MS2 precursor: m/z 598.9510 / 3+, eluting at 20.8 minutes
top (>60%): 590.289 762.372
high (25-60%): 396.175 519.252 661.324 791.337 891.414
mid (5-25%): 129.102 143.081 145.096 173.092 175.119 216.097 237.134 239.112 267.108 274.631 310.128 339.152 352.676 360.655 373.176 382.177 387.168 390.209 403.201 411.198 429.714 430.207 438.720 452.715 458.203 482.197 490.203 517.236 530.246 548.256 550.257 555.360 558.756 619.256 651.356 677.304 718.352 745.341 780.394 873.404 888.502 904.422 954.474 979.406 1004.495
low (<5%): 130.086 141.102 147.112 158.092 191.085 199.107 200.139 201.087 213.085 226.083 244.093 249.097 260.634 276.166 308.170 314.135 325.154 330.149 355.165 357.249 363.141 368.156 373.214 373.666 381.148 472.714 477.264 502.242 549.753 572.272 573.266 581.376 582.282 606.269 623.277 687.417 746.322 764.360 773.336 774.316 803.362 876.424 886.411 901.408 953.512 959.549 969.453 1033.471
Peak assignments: 175.12: y1 +R; 276.17: y2 +T; 390.21: y3 +N; 519.25: y4 +E; 590.29: y5 +A; 661.32: y6 +A; 762.37: y7 +T; 891.41: y8 +E; 1004.50: y9 +I; 173.09: b2 +AT; 411.20: b4 +HT; 548.26: b5 +H; 274.63: b5 2+; 677.30: b6 +E; 339.15: b6 2+; 791.34: b7 +N; 396.18: b7 2+; 904.42: b8 +I; 452.72: b8 2+; 1033.47: b9 +E; 517.24: b9 2+; 158.09: y1-NH3; 572.27: y5-H2O; 573.27: y5-NH3; 745.34: y7-NH3; 873.40: y8-H2O; 803.36: y14-NH3 2+; 530.25: b5-H2O; 330.15: b6-H2O 2+; 773.34: b7-H2O; 774.32: b7-NH3; 387.17: b7-H2O 2+; 886.41: b8-H2O; 558.76: b10-H2O 2+; 145.10: a2; 143.08: internal AA; 201.09: internal AE; 216.10: internal NT; 226.08: internal EN-H2O; 239.11: internal TH; 244.09: internal EN; 249.10: internal HE-H2O; 267.11: internal HE; 363.14: internal HEN-H2O; 368.16: internal THE; 381.15: internal HEN; 482.20: internal THEN
Match: ATHTHENIETAAENTR
Conf.: 0.99
Also possible: n/a
Mods: none; Formula: C72H115N25O29; Mass error: +1.1 ppm; Order not fixed by the main ion series: A1-T2, H3-T4

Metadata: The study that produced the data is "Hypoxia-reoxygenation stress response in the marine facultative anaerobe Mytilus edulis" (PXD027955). Source organism: Mytilus edulis. Experimental condition: material: digestive gland mitochondria; extract: phosphoprotein enrichment; treatment: hypoxia-reoxygenation (10 min anoxia, 15 min reoxygenation). enzyme=trypsin. Measurements were performed with Q Exactive as the instrument.